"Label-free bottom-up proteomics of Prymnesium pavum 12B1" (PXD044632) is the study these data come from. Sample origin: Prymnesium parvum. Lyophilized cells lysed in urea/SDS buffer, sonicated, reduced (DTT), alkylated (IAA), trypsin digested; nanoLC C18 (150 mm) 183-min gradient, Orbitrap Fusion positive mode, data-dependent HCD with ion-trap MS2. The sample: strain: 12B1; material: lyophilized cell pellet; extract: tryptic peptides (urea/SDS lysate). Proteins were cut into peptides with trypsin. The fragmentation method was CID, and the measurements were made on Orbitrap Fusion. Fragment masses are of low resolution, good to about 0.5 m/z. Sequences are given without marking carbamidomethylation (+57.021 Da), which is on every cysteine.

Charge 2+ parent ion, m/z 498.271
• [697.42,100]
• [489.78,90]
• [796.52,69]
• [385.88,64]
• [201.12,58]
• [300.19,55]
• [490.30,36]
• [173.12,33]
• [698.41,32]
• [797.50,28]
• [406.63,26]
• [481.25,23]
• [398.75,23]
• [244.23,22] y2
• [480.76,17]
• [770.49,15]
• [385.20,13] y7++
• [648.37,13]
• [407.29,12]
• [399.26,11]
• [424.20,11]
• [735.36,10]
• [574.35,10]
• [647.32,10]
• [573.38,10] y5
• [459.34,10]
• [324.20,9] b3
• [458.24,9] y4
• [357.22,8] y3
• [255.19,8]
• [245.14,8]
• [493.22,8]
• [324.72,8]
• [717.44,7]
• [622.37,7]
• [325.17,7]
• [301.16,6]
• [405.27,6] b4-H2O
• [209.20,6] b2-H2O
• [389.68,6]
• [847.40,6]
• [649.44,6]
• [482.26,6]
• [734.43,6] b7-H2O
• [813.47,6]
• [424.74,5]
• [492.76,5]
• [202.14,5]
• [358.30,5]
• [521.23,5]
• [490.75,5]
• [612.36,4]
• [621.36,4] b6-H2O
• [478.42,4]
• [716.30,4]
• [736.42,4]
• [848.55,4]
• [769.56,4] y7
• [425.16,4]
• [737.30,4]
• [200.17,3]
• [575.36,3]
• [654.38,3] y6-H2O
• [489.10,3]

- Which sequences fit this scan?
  {"EPPVDTLPK": "firm, 99%"}

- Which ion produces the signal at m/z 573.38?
  The ion observed at m/z 573.38 is y5. It represents the last 5 residues (DTLPK), charge 1+.

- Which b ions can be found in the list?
  b3.

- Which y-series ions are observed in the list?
  y2, y3, y4, y5 and y7.

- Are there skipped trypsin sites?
  Zero.